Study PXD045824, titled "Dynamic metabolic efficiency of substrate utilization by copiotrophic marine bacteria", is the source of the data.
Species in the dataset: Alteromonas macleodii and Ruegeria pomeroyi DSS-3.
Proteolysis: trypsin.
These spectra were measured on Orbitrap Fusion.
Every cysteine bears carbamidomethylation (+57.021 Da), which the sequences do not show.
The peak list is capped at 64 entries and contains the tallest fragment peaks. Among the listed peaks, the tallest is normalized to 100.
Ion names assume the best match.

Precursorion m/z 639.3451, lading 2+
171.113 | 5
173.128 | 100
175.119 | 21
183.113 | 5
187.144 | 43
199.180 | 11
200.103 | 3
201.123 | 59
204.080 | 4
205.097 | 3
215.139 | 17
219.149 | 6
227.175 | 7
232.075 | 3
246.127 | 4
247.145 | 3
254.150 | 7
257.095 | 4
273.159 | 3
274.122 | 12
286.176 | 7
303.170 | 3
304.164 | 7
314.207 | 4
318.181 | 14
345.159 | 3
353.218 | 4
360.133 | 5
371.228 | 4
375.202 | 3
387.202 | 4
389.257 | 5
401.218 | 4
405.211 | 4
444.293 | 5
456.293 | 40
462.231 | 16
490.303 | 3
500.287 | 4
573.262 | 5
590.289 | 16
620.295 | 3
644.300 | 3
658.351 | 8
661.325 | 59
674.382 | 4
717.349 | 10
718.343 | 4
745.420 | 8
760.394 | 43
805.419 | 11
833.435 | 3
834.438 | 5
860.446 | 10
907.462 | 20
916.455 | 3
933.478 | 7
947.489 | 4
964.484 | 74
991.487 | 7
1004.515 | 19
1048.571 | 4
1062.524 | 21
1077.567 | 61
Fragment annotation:
171.11,int(LG)
173.13,a2
175.12,y1
183.11,b2-H2O
200.10,int(AQ)
201.12,b2
205.10,int(GF)
219.15,int(FV-CO)
247.15,int(FV)
304.16,y2
314.21,b3
318.18,int(LGF)
353.22,b4-H2O
371.23,b4
375.20,int(GFVA)
387.20,y3-H2O
405.21,y3
462.23,y4
500.29,b5-H2O
573.26,y5-NH3
590.29,y5
644.30,y6-NH3
661.33,y6
760.39,y7
907.46,y8
964.48,y9
1077.57,y10
Call: TVLGFVAQGTER
Chance of being right: 99%
Mods: none
Chemical formula: C56H92N16O18
Calculated monoisotopic mass: 1276.6776 Da
Share of listed intensity explained: 63%
Cleavages seen: 10 of 11
Order not shown by the fragments: T1-V2